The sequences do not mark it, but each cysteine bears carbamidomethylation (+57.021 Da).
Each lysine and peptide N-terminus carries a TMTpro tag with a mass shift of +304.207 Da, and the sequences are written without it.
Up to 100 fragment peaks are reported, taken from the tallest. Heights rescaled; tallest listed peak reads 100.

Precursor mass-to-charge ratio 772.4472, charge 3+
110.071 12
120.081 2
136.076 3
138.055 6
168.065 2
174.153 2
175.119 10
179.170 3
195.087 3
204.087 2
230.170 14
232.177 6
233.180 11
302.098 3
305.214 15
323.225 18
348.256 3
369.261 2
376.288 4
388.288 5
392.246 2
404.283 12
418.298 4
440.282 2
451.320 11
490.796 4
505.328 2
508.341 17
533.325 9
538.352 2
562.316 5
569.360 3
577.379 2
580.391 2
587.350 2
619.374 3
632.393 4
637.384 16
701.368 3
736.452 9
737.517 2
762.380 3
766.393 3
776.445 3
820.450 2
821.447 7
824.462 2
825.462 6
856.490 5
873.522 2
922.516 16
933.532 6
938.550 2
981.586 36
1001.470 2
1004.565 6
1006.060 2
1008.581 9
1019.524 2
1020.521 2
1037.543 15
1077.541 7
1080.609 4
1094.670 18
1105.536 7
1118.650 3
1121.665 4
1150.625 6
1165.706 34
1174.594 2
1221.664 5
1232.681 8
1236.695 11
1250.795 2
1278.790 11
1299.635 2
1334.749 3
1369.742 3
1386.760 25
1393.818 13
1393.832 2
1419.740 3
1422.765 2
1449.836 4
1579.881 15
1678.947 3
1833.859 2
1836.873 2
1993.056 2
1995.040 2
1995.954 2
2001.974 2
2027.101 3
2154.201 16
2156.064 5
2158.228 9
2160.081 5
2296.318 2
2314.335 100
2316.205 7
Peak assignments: 302.098 = internal N[+0.9840]GE, 305.214 = intact tag, 369.261 = b1^2+, 451.320 = y1, 508.341 = y2, 619.374 = y3-H2O, 637.384 = y3, 736.452 = y4, 737.517 = b1, 922.516 = y6, 981.586 = b3, 1019.524 = y7-H2O, 1020.521 = y7-NH3, 1037.543 = y7, 1094.670 = b4, 1150.625 = y8, 1165.706 = b5, 1221.664 = y9, 1250.795 = a6, 1278.790 = b6, 1334.749 = y10, 1393.818 = b7, 1579.881 = b9, 1678.947 = b10
Best candidate: KEDIAIN[+0.9840]GEVEGK, probability 99%
Modifications: deamidation on N7 | Calculated mass: 2314.3202 Da | Measured neutral mass: 2314.320 Da | Stretches of unproven order: E2-D3, G8-E9

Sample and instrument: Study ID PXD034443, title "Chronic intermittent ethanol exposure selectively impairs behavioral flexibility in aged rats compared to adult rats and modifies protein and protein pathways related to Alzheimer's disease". Species: Rattus norvegicus. Peptides were produced with trypsin as the protease. The instrument was Q Exactive HF.